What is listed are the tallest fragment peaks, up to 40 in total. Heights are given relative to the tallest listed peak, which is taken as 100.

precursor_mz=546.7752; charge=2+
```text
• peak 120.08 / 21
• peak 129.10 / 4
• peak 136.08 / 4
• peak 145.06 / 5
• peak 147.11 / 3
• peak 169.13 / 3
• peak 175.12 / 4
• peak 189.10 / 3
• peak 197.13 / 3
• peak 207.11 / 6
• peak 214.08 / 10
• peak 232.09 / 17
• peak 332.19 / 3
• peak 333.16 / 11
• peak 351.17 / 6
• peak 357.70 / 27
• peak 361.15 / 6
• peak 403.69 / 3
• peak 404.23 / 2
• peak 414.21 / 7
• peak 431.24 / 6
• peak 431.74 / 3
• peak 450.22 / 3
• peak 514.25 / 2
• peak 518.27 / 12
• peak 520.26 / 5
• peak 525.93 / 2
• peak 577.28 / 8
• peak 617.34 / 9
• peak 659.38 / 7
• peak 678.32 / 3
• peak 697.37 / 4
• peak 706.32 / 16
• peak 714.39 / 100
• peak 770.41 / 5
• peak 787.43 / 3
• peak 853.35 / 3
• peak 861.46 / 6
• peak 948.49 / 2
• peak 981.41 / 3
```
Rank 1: SGSFPVNTQR
Certainty: 0.99
Formula: C46H73N15O16
Error: -0.1 ppm
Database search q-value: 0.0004
Fragment annotation: 175.12 -> y(1)+, 404.23 -> y(3)+, 518.27 -> y(4)+, 617.34 -> y(5)+, 714.39 -> y(6)+, 357.70 -> y(6)++, 861.46 -> y(7)+, 431.24 -> y(7)++, 948.49 -> y(8)+, 145.06 -> b(2)+, 232.09 -> b(3)+, 697.37 -> y(6)-NH3+, 214.08 -> b(3)-H2O+, 361.15 -> b(4)-H2O+, 169.13 -> PV-CO internal, 197.13 -> PV internal, 120.08 -> Imm-F, 431.74 -> y(7)++ M+1
Another precursor seems to contribute: RQEYEM(ox)QLDVNAK [z=3] - 147.11 -> y(1)+, 332.19 -> y(3)+, 414.21 -> b(3)+, 577.28 -> b(4)+, 659.38 -> y(6)+, 706.32 -> b(5)+, 787.43 -> y(7)+, 853.35 -> b(6)+, 981.41 -> b(7)+

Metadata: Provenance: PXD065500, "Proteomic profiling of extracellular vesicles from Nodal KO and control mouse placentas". organism=Mus musculus. Recorded for this sample: material: placental extracellular vesicles; time: embryonic day 10.5; extract: size exclusion chromatography EVs, gel band. The proteins had been digested by trypsin. Source instrument: Orbitrap Fusion.